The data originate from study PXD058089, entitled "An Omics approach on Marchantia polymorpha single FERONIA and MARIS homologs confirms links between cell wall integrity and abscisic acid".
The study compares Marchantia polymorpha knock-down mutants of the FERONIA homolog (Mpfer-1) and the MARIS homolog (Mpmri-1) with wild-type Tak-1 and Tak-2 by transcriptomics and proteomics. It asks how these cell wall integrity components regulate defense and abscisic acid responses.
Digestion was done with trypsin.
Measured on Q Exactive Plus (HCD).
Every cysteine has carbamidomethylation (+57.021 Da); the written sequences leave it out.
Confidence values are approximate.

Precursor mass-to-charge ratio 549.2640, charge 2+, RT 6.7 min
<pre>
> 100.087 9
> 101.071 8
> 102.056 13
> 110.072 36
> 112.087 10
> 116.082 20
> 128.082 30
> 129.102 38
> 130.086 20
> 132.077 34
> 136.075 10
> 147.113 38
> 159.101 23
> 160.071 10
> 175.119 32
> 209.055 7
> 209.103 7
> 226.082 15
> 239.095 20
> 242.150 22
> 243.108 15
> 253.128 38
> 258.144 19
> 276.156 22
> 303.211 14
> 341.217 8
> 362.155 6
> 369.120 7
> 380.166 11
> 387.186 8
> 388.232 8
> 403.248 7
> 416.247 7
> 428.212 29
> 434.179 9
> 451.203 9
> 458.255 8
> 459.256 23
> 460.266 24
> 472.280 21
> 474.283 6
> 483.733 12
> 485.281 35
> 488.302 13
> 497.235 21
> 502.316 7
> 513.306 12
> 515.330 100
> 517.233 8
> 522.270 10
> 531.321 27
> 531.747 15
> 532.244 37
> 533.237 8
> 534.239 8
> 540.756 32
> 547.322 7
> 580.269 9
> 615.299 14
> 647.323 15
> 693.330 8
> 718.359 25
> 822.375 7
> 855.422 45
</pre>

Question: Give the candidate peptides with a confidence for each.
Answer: NQHALEEEK (confident, 99%)

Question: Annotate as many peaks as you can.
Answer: 855.422 [y_7], 147.113 [y_1], 129.102 [y_1-H2O], 110.072 [Imm-H], 540.756 [precursor-NH3^2], 428.212 [y_7^2], 718.359 [y_6], 276.156 [y_2], 130.086 [y_1-NH3], 258.144 [y_2-H2O], 226.082 [b_2-NH3], 243.108 [b_2], 647.323 [y_5], 102.056 [Imm-E], 483.733 [y_8-NH3^2], 380.166 [b_3], 434.179 [b_4-NH3], 451.203 [b_4], 387.186 [y_3-H2O], 101.071 [Imm-Q], 534.239 [y_4], 693.330 [b_6], 822.375 [b_7], 362.155 [b_3-H2O]

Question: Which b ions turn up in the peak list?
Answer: b2, b3, b4, b6 and b7.

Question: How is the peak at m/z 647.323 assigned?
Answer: It is y_5 at m/z 647.323: the last 5 residues (LEEEK), charge 1+.